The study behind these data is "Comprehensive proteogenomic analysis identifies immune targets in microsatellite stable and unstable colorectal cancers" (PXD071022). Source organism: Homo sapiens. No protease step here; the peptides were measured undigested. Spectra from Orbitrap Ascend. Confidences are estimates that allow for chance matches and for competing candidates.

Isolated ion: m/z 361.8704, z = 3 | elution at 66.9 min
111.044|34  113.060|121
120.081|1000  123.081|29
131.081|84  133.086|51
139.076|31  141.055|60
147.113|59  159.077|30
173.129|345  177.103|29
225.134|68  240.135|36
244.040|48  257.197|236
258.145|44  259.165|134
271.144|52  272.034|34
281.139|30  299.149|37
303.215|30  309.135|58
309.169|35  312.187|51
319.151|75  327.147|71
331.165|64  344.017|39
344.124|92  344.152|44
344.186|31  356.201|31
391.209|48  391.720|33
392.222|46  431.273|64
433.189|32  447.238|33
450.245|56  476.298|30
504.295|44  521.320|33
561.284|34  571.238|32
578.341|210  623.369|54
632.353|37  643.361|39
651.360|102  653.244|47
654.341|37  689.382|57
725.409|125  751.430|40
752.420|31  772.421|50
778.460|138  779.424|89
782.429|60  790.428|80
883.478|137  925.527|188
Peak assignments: y1 +K = 147.11, y2 +R = 303.22, y3 +Q = 431.27, y4 +F = 578.34, y5 +F = 725.41, y6 +G = 782.43, y6^2+ = 391.72, y7 +T = 883.48, a2 = 173.13, int(TG-CO) = 131.08, int(TG) = 159.08, immonium F = 120.08
Possible peptides:
* SITGFFQRK (0.99)
Mods: none; Molecular formula: C50H78N14O13; Monoisotopic mass: 1082.5873 Da; Matched intensity: 42%; Backbone bonds with an ion: 7 of 8; Protein: DNA polymerase delta subunit 3 (POLD3, Q15054); Taxon: Homo sapiens; Observed mass: 1082.589 Da